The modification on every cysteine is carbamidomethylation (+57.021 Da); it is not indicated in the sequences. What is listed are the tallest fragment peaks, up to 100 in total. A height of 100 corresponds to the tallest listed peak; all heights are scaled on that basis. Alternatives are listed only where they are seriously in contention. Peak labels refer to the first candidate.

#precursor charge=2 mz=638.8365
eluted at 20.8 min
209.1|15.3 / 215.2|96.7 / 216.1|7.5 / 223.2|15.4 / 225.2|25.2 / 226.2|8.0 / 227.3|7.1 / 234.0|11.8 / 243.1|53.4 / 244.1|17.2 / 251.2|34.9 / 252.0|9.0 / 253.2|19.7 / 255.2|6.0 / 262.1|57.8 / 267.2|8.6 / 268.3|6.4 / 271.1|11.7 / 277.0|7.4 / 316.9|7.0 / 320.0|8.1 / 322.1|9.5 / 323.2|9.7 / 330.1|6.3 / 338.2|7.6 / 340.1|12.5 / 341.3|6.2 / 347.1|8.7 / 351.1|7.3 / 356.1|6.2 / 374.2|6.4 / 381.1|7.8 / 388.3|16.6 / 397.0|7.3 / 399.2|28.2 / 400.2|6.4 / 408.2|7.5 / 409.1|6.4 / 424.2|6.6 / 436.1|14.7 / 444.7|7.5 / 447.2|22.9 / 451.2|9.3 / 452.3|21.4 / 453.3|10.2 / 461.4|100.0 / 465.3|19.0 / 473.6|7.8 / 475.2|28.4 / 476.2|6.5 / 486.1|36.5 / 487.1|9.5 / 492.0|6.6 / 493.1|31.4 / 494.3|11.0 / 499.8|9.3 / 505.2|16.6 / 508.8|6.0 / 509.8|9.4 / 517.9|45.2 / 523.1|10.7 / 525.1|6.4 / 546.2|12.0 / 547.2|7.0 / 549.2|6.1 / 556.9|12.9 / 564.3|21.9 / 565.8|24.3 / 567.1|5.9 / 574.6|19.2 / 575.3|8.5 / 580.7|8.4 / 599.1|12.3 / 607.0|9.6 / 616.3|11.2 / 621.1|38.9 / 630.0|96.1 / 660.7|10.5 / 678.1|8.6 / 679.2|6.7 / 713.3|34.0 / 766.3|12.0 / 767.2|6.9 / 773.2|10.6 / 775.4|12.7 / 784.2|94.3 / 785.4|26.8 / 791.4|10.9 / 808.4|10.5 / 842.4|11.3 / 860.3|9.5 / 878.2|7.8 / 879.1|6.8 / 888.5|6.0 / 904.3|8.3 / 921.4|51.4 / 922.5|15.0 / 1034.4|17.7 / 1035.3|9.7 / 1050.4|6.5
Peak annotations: 262.1: y2 +DK, 399.2: y3 +H, 486.1: y4 +S, 599.1: y5 +I, 713.3: y6 +N, 784.2: y7 +A, 921.4: y8 +H, 461.4: y8 2+, 1034.4: y9 +L, 517.9: y9 2+, 243.1: b2 +EI, 356.1: b3 +L, 493.1: b4 +H, 564.3: b5 +A, 678.1: b6 +N, 791.4: b7 +I, 878.2: b8 +S, 381.1: y3-H2O, 766.3: y7-H2O, 225.2: b2-H2O, 338.2: b3-H2O, 475.2: b4-H2O, 546.2: b5-H2O, 860.3: b8-H2O, 215.2: a2, 630.0: precursor-H2O 2+, 400.2: y3 isotope, 476.2: b4-H2O isotope, 487.1: y4 isotope, 494.3: b4 isotope, 767.2: y7-H2O isotope, 785.4: y7 isotope, 922.5: y8 isotope, 1035.3: y9 isotope
Proposed peptide: EILHANISHDK
Confidence: firm
Modifications: none | Calculated monoisotopic mass: 1275.6571 Da | Precursor error: +1.0 ppm | Share of listed intensity explained: 58% | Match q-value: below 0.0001 | Protein's organism: Bacillus subtilis | Neutral mass: 1275.658 Da

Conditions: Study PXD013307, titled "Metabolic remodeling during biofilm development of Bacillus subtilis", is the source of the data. Sample species: Bacillus subtilis subsp. subtilis NCIB 3610 = ATCC 6051 = DSM 10. Conditions of this sample: strain: NCIB 3610; material: pellicle biofilm cells; time: 32 h. Proteins were subjected to digestion with trypsin. The fragments were produced by HCD. Fragment tolerance: 0.5 m/z.